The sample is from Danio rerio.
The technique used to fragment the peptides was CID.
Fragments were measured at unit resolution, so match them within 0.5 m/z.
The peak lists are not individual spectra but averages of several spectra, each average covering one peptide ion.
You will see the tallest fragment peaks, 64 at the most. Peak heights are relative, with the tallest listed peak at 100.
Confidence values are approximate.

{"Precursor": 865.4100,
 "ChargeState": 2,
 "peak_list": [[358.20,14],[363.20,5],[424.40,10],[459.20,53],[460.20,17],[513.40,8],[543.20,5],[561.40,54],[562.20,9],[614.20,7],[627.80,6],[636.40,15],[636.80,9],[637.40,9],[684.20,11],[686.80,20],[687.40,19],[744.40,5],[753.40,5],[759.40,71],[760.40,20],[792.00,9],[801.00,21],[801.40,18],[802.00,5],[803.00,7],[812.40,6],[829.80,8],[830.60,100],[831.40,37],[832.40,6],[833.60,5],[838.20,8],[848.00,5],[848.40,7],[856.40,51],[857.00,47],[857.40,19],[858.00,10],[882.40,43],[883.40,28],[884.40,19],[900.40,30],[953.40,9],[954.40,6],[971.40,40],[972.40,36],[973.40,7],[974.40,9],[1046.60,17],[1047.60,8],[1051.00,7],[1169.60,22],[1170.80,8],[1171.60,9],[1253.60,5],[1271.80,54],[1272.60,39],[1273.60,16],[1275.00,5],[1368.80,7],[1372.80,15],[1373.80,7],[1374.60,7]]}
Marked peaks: [(363.20, "y3 +TDK"), (561.40, "y5 +PT"), (759.40, "y7 +PT"), (830.60, "y8 +A"), (1046.60, "y10 +SE"), (1271.80, "y12 +PQ"), (636.40, "y12^2+"), (1372.80, "y13 +T"), (686.80, "y13^2+"), (801.00, "y15^2+ +DL"), (358.20, "b3 +(ac)-SDL"), (459.20, "b4 +T"), (684.20, "b6 +PQ"), (900.40, "b8 +SE"), (971.40, "b9 +A"), (1169.60, "b11 +PT"), (543.20, "y5-H2O"), (812.40, "y8-H2O"), (1253.60, "y12-H2O"), (792.00, "y15-H2O^2+"), (753.40, "b7-H2O"), (882.40, "b8-H2O"), (953.40, "b9-H2O"), (856.40, "p-H2O^2+"), (460.20, "b4 isotope"), (760.40, "y7 isotope"), (831.40, "y8 isotope"), (1047.60, "y10 isotope"), (1373.80, "y13 isotope")]
Peptide call: (ac)-SDLTPQSEAPTPTTDK (confident, 99%)
Theoretical neutral mass: 1728.8054 Da
Matched intensity: 64%
Bond coverage: 8 of 15
Residues whose order the peaks leave open: D2-L3, P5-Q6, S7-E8, P10-T11, P12-T13, T14-K16